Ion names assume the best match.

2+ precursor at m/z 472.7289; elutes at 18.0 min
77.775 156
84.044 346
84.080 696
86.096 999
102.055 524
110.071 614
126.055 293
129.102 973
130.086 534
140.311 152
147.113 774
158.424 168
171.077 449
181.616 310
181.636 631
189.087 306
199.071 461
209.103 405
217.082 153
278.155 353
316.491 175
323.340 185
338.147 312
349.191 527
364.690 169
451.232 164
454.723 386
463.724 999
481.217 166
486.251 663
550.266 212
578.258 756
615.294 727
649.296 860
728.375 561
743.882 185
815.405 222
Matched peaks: y1 = 147.11 | y2 = 278.16 | y3 = 349.19 | y4 = 486.25 | y5 = 615.29 | y6 = 728.38 | y6²⁺ = 364.69 | y7 = 815.41 | b2 = 217.08 | y1-H2O = 129.10 | y1-NH3 = 130.09 | b2-H2O = 199.07 | b5-H2O = 578.26 | b6-H2O = 649.30 | a1 = 102.06 | a2 = 189.09 | precursor-H2O²⁺ = 463.72 | HA internal = 209.10 | EHA internal = 338.15 | LEHA internal = 451.23 | imm E-H2O = 84.04 | imm K-NH3 = 84.08 | imm L/I = 86.10 | imm H = 110.07
Match: ESLEHAMK
ID confidence: 0.99
Modifications: none; Formula: C39H65N11O14S; Mass error: -0.1 ppm; Intensity explained: 79%; Bonds covered: 7 of 7; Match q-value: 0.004; Neutral mass: 943.443 Da; Specificity: one end was not made by the enzyme; Residues the ladder does not order: none

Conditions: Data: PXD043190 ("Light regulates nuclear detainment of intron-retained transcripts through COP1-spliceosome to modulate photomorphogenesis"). The sample was sourced from Arabidopsis thaliana. The proteins had been digested by trypsin. Acquisition: HCD on Orbitrap Fusion.